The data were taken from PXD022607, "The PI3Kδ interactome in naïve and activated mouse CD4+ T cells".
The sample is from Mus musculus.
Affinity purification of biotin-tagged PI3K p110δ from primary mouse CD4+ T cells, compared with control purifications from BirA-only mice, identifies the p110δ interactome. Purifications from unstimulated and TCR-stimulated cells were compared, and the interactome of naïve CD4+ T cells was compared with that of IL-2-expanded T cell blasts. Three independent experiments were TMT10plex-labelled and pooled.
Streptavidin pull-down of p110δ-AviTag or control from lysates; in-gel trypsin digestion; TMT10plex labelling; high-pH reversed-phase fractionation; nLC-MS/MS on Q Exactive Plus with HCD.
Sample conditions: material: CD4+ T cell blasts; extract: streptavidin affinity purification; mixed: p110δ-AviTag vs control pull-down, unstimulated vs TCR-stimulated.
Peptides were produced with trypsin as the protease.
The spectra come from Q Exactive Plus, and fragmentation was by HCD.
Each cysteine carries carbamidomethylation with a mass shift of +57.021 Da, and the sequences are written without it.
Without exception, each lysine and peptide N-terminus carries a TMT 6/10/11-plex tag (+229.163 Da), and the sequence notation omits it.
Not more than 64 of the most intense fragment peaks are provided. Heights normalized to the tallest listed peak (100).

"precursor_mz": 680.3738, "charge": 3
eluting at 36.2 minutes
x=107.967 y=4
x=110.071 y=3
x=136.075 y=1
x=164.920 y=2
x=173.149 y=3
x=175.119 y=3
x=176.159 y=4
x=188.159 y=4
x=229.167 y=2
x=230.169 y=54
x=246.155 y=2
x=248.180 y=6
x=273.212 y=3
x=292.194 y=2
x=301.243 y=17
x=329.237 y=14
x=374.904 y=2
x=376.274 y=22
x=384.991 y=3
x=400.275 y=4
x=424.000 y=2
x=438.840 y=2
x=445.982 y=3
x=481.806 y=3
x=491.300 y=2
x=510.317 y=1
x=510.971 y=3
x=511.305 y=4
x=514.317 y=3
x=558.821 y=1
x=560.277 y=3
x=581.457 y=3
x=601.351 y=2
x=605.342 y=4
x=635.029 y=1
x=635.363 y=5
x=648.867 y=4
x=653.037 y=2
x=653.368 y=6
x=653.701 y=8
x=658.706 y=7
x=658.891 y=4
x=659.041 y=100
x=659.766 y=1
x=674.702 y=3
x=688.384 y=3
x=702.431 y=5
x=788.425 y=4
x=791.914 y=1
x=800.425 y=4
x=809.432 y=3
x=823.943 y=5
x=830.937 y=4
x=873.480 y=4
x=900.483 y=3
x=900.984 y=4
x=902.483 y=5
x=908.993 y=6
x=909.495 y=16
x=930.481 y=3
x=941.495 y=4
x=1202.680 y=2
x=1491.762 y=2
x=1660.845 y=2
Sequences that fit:
1. VANSSQNM(ox)KNDK: confident, 99%
Chemical formula: C76[13C]12H150N21[15N]3O28S | Theoretical neutral mass: 2038.1086 Da | Error: -4.4 ppm | Protein: DNA primase small subunit (Prim1, P20664) | Position in protein: 275-286 | Taxon: Mus musculus | Residues whose order the peaks leave open: Q6-N7
Labelled peaks:
- 376.274: y1
- 491.300: y2
- 246.155: y2++
- 605.342: y3
- 481.806: y4++
- 329.237: b1
- 400.275: b2
- 514.317: b3
- 601.351: b4
- 688.384: b5
- 930.481: b7
- 301.243: a1
- 902.483: a7
- 659.041: precursor-CH4SO+++
- 674.702: precursor-NH3+++
- 230.169: cleaved tag